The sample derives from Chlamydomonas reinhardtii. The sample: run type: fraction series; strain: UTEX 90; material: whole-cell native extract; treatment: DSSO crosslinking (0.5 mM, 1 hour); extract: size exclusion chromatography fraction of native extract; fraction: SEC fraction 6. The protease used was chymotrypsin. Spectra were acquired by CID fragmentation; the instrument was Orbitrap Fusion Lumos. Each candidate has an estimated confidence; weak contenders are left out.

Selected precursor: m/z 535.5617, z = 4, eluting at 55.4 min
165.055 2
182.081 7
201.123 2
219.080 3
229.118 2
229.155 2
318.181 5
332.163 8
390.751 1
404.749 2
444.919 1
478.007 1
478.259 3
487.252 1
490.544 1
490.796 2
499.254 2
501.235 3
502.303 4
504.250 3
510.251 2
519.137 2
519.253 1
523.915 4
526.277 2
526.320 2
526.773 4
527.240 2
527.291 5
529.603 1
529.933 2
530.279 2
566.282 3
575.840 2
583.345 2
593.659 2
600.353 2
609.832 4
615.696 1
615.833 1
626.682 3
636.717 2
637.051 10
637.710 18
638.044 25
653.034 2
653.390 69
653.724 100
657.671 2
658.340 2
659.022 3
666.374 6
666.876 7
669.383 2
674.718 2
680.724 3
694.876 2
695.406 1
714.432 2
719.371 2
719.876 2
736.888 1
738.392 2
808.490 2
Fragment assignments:
- 182.081: y1 +Y
- 609.832: y10++
- 666.374: y11++ +I
- 637.710: y17+++
- 680.724: y18+++ +E
- 229.118: b2 +VE
- 695.406: b7
- 808.490: b8 +I
- 404.749: b8++
- 583.345: b16+++
- 615.696: b17+++ +P
- 653.390: b18+++ +L
- 201.123: a2
- 638.044: y17+++ 13C
- 653.724: b18+++ 13C
- 666.876: y11++ 13C
Peptide: VEIKAPGIIARQSVREPLY
Certainty: 0.90
Elemental formula: C97H163N27O27 | Source protein: ATP synthase subunit alpha (atpA, Q96550) | Protein positions: 192-210 | Protein's organism: Chlamydomonas reinhardtii | Neutral mass: 2138.218 Da